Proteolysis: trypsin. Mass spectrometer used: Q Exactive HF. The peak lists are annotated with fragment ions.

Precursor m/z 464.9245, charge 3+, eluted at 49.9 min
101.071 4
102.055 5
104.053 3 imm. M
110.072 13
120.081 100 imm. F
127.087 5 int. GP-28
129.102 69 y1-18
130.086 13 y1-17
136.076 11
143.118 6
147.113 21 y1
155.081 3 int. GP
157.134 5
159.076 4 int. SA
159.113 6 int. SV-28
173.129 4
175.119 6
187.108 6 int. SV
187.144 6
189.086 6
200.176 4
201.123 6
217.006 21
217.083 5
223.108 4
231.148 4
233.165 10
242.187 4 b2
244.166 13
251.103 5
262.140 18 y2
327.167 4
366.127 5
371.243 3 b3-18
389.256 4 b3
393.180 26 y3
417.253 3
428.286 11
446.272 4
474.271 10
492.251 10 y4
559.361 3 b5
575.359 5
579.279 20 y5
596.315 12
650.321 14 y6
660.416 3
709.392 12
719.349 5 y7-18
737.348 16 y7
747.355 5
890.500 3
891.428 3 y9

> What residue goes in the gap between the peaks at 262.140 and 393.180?
The peaks are 131.040 apart, matching methionine (M) with residue mass 131.040.

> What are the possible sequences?
IKFIGPSASVMDK
Match probability: 99%

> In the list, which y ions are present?
y1, y2, y3, y4, y5, y6, y7 and y9.

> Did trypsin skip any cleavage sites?
Count: 1. Location: after K2.

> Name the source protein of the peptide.
Biotin carboxylase (IGS65_000110, A0AAX1K2Z3), residues 100 to 112; number of other genes with the same peptide: 1.

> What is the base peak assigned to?
The peak at m/z 120.081 is imm. F: the immonium ion of phenylalanine.